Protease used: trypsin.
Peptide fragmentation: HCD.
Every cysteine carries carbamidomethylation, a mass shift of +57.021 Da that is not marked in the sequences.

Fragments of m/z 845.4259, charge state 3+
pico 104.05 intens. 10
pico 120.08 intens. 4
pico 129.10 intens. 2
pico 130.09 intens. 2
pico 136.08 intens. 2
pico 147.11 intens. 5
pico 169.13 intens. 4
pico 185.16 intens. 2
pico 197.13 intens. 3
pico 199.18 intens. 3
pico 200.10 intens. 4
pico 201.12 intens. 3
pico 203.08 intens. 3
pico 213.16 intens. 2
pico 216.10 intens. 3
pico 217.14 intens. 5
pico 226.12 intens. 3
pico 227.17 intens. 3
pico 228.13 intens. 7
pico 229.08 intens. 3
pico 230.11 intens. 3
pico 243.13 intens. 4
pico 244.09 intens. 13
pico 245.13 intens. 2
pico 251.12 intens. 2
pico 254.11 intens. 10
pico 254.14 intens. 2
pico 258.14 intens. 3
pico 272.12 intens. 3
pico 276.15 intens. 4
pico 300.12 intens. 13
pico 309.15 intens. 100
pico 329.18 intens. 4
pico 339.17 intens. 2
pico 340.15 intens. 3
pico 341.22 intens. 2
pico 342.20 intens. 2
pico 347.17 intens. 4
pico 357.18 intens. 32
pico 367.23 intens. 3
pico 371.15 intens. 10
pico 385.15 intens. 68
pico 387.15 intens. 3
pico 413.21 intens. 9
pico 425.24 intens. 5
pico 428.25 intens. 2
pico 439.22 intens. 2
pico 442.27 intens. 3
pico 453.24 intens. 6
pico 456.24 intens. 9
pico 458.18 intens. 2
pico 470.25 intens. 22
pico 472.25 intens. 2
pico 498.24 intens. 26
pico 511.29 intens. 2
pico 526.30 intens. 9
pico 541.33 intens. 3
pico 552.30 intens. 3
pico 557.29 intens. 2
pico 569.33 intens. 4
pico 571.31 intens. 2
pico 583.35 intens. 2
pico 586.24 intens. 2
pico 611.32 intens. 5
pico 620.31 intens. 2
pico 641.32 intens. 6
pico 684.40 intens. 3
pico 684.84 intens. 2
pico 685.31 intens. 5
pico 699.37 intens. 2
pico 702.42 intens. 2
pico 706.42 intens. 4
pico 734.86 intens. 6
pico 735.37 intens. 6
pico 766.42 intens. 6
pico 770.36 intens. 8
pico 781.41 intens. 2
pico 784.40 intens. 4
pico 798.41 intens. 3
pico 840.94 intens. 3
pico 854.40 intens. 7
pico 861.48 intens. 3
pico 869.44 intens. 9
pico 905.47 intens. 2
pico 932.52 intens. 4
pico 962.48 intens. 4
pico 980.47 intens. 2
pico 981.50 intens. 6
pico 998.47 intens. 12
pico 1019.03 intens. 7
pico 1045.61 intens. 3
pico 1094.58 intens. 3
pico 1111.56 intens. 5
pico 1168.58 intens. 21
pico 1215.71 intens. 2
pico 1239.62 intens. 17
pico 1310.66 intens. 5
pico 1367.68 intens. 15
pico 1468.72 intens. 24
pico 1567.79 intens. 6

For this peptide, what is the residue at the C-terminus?
Lysine [K].

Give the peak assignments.
147.11 → y(1)+ +K
276.15 → y(2)+ +E
413.21 → y(3)+ +H
526.30 → y(4)+ +L
641.32 → y(5)+ +D
770.36 → y(6)+ +E
869.44 → y(7)+ +V
998.47 → y(8)+ +E
1111.56 → y(9)+ +L
1168.58 → y(10)+ +G
1239.62 → y(11)+ +A
620.31 → y(11)++
1310.66 → y(12)+ +A
1367.68 → y(13)+ +G
1468.72 → y(14)+ +T
734.86 → y(14)++
1567.79 → y(15)+ +V
784.40 → y(15)++
840.94 → y(16)++ +L
905.47 → y(17)++ +E
962.48 → y(18)++ +N
1019.03 → y(19)++ +L
254.11 → b(3)+ +(pyro)-QAA
385.15 → b(4)+ +M
498.24 → b(5)+ +I
611.32 → b(6)+ +L
854.40 → b(8)+ +NE
129.10 → y(1)-H2O+
130.09 → y(1)-NH3+
258.14 → y(2)-H2O+
980.47 → y(8)-H2O+
226.12 → a(3)+
185.16 → internal-LV-CO
199.18 → internal-IL-CO
200.10 → internal-GAA
201.12 → internal-VT
203.08 → internal-AM
213.16 → internal-LV
216.10 → internal-NE-CO
217.14 → internal-MI-CO
227.17 → internal-IL
228.13 → internal-LN
230.11 → internal-TGA
243.13 → internal-EL
244.09 → internal-NE
245.13 → internal-MI
329.18 → internal-VTGA
339.17 → internal-LNE-H2O
341.22 → internal-ILN
357.18 → internal-LNE
456.24 → internal-NELV
104.05 → imm M
735.37 → y(14)++ M+1

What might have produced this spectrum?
{"(pyro)-QAAMILNELVTGAAGLEVEDLHEK": "almost certain, 99%"}

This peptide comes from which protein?
TELO2-interacting protein 1 homolog (TTI1, O43156), residues 521 to 544.

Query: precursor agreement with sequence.
The calculated m/z comes out at 845.4317, for an error of -6.9 ppm.

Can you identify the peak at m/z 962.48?
The ion y(18)++ gives the peak at m/z 962.48; it corresponds to the last 18 residues (NELVTGAAGLEVEDLHEK), charge 2+.